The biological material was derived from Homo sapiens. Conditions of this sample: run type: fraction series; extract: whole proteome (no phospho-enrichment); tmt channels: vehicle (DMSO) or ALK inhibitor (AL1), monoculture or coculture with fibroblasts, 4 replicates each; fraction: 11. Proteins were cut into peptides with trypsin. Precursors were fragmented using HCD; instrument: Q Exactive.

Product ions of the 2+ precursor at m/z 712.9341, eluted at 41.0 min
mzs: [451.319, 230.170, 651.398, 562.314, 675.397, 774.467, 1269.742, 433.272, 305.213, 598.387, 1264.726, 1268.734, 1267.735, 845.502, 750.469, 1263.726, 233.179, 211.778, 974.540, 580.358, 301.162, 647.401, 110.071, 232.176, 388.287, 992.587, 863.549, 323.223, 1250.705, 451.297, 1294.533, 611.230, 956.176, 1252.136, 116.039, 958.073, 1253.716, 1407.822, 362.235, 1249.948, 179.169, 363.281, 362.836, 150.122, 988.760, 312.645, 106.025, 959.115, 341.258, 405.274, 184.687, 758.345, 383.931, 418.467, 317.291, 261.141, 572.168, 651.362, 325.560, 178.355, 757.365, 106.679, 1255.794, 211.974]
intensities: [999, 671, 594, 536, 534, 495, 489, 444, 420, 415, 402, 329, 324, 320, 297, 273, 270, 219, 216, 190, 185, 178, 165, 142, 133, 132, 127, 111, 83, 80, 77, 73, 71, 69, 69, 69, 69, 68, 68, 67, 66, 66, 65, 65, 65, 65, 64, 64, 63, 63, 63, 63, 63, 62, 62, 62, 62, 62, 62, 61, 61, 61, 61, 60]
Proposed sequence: (tmtpro)-QEIVAEK(tmtpro) - firm
Modified residues: a TMTpro tag on the N-terminus and a TMTpro tag on K7
Mass error: +0.3 ppm
Explained intensity: 46%
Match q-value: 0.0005
Precursor neutral mass: 1423.854 Da
Residues whose order the peaks leave open: none
Peak identities: tag ion at 305.213 | a1 at 405.274 | b1 at 433.272 | y1 at 451.319 | b2 at 562.314 | y2 at 580.358 | a3 at 647.401 | y3 at 651.398 | b3 at 675.397 | y4 at 750.469 | b4 at 774.467 | b5 at 845.502 | y5 at 863.549 | b6 at 974.540 | y6 at 992.587